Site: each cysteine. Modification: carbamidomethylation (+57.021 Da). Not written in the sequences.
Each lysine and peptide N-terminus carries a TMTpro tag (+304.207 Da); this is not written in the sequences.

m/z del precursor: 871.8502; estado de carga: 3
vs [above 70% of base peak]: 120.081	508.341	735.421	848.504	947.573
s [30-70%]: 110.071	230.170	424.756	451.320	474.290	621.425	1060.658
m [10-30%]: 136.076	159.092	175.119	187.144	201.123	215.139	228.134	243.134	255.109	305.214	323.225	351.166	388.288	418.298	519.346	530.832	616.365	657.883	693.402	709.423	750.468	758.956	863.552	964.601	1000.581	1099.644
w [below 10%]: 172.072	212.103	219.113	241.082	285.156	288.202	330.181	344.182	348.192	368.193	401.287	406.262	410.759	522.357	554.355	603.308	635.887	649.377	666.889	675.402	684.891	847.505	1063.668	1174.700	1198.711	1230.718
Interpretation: TITDIVLNGTAFVTLEIGK (prob. 99%)
Modifications: only the fixed ones
Monoisotopic mass: 2612.5286 Da
Precursor error: +0.1 ppm
Protein: 2,4-dienoyl-CoA reductase [(3E)-enoyl-CoA-producing], mitochondrial (DECR1, Q16698)
Location: 163-181
Protein's organism: Homo sapiens
Order taken from the database: T3-D4, G9-F12
Assigned peaks:
- 120.081: imm F
- 172.072: NG internal
- 187.144: IT-CO internal
- 201.123: VT internal
- 215.139: IT internal
- 219.113: AF internal
- 228.134: LN internal
- 243.134: LE internal
- 285.156: LNG internal
- 305.214: intact tag
- 330.181: FVT-H2O internal
- 344.182: TLE internal
- 348.192: FVT internal
- 406.262: b1
- 451.320: y1
- 474.290: y6-NH3^2
- 508.341: y2
- 519.346: b2
- 621.425: y3
- 735.421: b4
- 750.468: y4
- 848.504: b5
- 863.552: y5
- 947.573: b6
- 964.601: y6
- 1060.658: b7
- 1063.668: y7
- 1174.700: b8

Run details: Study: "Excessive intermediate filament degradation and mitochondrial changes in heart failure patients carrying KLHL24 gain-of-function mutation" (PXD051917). Sample from Homo sapiens. The proteins underwent trypsin digestion. Instrument = Orbitrap Exploris 480; fragmentation = HCD.